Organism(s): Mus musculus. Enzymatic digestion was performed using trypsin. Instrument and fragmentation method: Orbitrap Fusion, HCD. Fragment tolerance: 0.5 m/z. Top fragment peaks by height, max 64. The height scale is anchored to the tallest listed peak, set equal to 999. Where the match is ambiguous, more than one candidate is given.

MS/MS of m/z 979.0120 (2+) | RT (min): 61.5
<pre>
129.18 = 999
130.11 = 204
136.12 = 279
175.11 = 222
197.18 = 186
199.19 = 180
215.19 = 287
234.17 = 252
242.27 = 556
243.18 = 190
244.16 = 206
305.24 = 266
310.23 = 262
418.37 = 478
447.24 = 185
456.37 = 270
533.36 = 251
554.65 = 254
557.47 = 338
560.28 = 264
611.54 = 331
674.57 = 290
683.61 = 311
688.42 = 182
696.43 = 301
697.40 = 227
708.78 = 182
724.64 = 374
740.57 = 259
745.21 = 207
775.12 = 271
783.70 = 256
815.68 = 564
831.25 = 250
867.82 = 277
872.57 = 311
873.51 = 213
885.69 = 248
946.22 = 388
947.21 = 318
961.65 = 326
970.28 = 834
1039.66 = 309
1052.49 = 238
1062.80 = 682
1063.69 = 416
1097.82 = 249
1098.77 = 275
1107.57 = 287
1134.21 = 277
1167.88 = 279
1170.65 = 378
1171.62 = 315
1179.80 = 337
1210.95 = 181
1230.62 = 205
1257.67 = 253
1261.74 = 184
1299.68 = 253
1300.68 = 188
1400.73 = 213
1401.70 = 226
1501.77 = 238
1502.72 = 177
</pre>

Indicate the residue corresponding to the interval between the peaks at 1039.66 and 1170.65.
The residue mass of methionine (M) is 131.04, which matches the gap of 130.99.

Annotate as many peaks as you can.
y3 +GTK 305.24; y4 +L 418.37; y5 +D 533.36; y6 +Y 696.43; y9 +ETI 1039.66; y10 +M 1170.65; y11 +E 1299.68; y12 +T 1400.73; y13 +T 1501.77; y14^2 +K 815.68; b2 +LT 215.19; b4 +LK 456.37; b5 +T 557.47; b11 1261.74; y1-H2O 129.18; b2-H2O 197.18; b3-H2O 310.23; parent-H2O^2 970.28; imm. Y 136.12; y10 isotope 1171.62; y11 isotope 1300.68; y12 isotope 1401.70; y13 isotope 1502.72

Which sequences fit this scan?
LTLKTTEMETIYDLGTK
Est. probability: 99%

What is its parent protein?
RuvB-like 2 (Ruvbl2, Q9WTM5), residues 161 to 177.

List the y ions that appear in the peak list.
y3, y4, y5, y6, y9, y10, y11, y12, y13 and y14.